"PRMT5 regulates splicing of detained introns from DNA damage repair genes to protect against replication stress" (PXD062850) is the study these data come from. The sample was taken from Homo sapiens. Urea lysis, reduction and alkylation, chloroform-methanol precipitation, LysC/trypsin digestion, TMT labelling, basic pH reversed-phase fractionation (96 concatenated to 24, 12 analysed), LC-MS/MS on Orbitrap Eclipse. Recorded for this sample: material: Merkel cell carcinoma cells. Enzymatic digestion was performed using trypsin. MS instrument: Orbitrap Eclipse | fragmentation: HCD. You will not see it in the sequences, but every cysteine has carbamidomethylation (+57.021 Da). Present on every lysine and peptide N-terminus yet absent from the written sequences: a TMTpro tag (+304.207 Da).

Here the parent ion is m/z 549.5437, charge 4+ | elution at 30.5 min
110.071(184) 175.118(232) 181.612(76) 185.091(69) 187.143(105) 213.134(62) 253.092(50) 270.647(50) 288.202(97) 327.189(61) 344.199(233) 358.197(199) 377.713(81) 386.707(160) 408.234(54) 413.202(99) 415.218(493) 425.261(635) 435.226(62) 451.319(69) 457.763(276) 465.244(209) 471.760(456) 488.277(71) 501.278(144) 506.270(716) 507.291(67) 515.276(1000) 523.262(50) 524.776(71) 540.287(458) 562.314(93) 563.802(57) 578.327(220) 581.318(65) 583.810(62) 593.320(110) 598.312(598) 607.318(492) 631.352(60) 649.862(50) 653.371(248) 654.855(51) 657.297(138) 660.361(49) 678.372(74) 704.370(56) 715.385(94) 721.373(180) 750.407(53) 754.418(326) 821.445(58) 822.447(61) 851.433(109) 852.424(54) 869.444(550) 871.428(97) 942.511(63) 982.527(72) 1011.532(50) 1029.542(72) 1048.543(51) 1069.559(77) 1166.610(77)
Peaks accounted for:
mz,ion
175.118,y1
288.202,y2
425.261,y3
213.134,y3++
540.287,y4
270.647,y4++
653.371,y5
327.189,y5++
754.418,y6
377.713,y6++
869.444,y7
435.226,y7++
982.527,y8
1069.559,y9
1166.610,y10
583.810,y10++
465.244,b1
578.327,b2
715.385,b3
358.197,b3++
386.707,b4++
415.218,b5++
942.511,b6
471.760,b6++
1029.542,b7
515.276,b7++
563.802,b8++
607.318,b9++
721.373,b11++
408.234,y3-NH3
523.262,y4-NH3
851.433,y7-H2O
852.424,y7-NH3
1011.532,b7-H2O
506.270,b7-H2O++
598.312,b9-H2O++
654.855,b10-H2O++
185.091,internal SP
253.092,internal DH
413.202,internal PSID
110.071,H immonium
Leading candidate: CLHGGLSPSIDTLDHIR - 0.99
Mods: only the fixed ones
Error: -1.5 ppm
Cleavages seen: 16 of 16
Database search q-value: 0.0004